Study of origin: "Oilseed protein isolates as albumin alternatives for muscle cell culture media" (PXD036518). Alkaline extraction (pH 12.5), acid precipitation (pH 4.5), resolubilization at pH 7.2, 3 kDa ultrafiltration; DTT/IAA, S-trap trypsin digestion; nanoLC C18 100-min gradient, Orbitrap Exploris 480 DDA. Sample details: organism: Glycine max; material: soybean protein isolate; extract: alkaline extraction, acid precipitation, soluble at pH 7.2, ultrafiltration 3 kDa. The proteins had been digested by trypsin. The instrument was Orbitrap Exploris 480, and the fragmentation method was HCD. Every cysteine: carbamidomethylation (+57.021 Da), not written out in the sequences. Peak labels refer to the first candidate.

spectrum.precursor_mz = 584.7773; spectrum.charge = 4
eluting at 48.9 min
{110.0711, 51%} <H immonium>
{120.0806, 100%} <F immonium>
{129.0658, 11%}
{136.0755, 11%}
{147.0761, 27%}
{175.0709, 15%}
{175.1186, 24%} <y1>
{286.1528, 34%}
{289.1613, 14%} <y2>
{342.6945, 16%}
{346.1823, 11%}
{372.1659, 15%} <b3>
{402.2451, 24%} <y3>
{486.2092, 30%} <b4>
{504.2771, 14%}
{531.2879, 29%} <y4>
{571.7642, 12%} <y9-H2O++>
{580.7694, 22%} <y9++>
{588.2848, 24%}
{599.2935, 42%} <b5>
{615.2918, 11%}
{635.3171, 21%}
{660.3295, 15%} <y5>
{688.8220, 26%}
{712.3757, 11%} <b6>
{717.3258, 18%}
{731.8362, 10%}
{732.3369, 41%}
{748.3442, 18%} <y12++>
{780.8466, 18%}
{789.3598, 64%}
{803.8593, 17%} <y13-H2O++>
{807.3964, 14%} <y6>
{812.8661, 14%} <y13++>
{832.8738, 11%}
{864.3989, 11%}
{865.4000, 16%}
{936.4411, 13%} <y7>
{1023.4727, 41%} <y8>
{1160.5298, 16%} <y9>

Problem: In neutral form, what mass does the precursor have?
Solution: From (m/z − 1.00728) × 4 we get 2335.080 Da.

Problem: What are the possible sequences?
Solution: FSHNILETSFHSEFEEINR
Certainty: almost certain

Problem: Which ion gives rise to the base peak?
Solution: The peak at m/z 120.0806 belongs to F immonium, i.e. the immonium ion of phenylalanine.

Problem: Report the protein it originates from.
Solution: Beta-conglycinin beta subunit 1 (CG-4, P25974, Glycine max), residues 176 to 194; the same sequence is also encoded elsewhere (other genes: 3).